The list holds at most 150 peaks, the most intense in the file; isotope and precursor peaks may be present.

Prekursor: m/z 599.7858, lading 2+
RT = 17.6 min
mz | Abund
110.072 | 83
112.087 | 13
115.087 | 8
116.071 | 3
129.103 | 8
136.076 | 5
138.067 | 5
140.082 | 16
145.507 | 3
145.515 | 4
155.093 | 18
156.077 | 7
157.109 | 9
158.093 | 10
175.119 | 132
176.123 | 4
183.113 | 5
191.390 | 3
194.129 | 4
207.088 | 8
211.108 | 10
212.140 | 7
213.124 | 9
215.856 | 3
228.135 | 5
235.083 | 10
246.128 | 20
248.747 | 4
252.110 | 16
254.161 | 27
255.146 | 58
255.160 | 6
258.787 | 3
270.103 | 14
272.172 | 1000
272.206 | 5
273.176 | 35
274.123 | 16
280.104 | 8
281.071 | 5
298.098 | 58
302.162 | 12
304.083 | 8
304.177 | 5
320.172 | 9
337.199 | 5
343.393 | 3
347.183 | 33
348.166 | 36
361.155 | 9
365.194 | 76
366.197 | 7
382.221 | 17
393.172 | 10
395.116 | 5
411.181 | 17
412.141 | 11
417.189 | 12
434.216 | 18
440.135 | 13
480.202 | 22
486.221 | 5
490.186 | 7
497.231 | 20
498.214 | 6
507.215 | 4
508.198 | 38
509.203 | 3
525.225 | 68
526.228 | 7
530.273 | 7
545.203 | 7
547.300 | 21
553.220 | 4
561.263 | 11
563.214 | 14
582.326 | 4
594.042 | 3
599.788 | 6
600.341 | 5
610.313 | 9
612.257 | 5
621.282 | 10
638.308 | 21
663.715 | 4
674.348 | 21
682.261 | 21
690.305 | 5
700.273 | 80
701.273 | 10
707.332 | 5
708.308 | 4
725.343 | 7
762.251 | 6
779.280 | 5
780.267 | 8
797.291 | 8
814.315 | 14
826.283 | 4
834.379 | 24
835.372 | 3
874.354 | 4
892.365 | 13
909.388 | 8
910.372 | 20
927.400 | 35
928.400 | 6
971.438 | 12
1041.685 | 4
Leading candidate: LNHC[+57.0215]ISSDPR 0.99
PTMs: carbamidomethylation on C4
Elemental formula: C48H79N17O17S
Calculated monoisotopic mass: 1197.5561 Da
Species: Homo sapiens
Neutral mass: 1197.557 Da
Interpreted peaks:
- 175.119: y1 +R
- 272.172: y2 +P
- 561.263: y5 +SSD
- 674.348: y6 +I
- 834.379: y7 +C[+57.0215]
- 971.438: y8 +H
- 486.221: y8(2+)
- 228.135: b2 +LN
- 365.194: b3 +H
- 525.225: b4 +C[+57.0215]
- 638.308: b5 +I
- 725.343: b6 +S
- 927.400: b8 +SD
- 157.109: y1-H2O
- 158.093: y1-NH3
- 254.161: y2-H2O
- 255.146: y2-NH3
- 211.108: b2-NH3
- 347.183: b3-H2O
- 348.166: b3-NH3
- 507.215: b4-H2O
- 508.198: b4-NH3
- 621.282: b5-NH3
- 707.332: b6-H2O
- 708.308: b6-NH3
- 909.388: b8-H2O
- 910.372: b8-NH3
- 337.199: a3
- 497.231: a4
- 610.313: a5
- 599.788: precursor(2+)
- 246.128: C[+57.0215]I-CO internal
- 252.110: NH internal
- 270.103: HC[+57.0215]-CO internal
- 274.123: C[+57.0215]I internal
- 298.098: HC[+57.0215] internal
- 361.155: C[+57.0215]IS internal
- 411.181: HC[+57.0215]I internal
- 412.141: NHC[+57.0215] internal
- 498.214: HC[+57.0215]IS internal
- 110.072: immonium H
- 112.087: immonium R-NH3
- 176.123: y1+i
- 273.176: y2+i
- 366.197: b3+i
- 509.203: b4-NH3+i
- 526.228: b4+i
- 928.400: b8+i

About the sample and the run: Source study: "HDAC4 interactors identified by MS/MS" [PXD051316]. The sample was taken from Homo sapiens. Sample conditions: strain: SK-LMS-1; material: cell lysate; genotype: HDAC4-GFP expression; treatment: HDAC4-GFP pull-down (GFP-Trap beads); extract: immunoprecipitate, in-gel trypsin digest; method: nano LC-MS/MS, Top20 data-dependent acquisition. The protease used was trypsin. The peptide ions were fragmented by HCD.